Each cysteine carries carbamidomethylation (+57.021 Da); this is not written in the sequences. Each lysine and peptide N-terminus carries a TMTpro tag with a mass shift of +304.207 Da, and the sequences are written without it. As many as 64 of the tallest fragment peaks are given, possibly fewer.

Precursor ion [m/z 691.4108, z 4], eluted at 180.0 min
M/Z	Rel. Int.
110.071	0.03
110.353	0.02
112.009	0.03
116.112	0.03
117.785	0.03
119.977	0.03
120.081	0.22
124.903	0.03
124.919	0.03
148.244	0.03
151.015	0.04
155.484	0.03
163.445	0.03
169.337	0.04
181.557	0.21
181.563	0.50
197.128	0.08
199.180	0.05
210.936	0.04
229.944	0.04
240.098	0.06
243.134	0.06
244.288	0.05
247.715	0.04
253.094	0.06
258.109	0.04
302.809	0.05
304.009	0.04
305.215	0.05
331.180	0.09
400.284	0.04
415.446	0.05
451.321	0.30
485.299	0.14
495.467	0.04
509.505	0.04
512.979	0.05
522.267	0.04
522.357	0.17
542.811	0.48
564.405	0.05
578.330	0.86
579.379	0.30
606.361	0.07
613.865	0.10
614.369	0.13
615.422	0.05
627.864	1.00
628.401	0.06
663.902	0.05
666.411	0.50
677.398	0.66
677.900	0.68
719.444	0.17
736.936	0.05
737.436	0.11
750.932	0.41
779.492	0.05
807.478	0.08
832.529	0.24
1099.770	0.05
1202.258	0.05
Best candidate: MLGILHDAVVFLIEQLSGAK
Probability: 99%
Elemental formula: C115[13C]14H214N26[15N]4O33S | Calculated monoisotopic mass: 2761.6061 Da | Precursor error: +2.9 ppm | Matched intensity: 73% | Bond coverage: 15 of 19 | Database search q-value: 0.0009 | Protein's organism: Homo sapiens | Order not shown by the fragments: M1-G3, I13-Q15
Ion assignments:
110.071 → H immonium
120.081 → F immonium
240.098 → int(EQ-H2O)
243.134 → int(IE)
253.094 → int(HD)
258.109 → int(EQ)
305.215 → whole tag
451.321 → y1
485.299 → b6++
522.357 → y2
542.811 → b7++
578.330 → b8++
579.379 → y3
606.361 → b3
627.864 → b9++
666.411 → y4
677.398 → b10++
677.900 → b10++ isotope
719.444 → b4
750.932 → b11++
779.492 → y5
807.478 → b12++
832.529 → b5

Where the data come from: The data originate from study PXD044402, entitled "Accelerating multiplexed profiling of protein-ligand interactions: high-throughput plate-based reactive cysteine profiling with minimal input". The sample is from Homo sapiens. For digestion, trypsin was used. Note that the data were acquired on Orbitrap Eclipse with HCD fragmentation.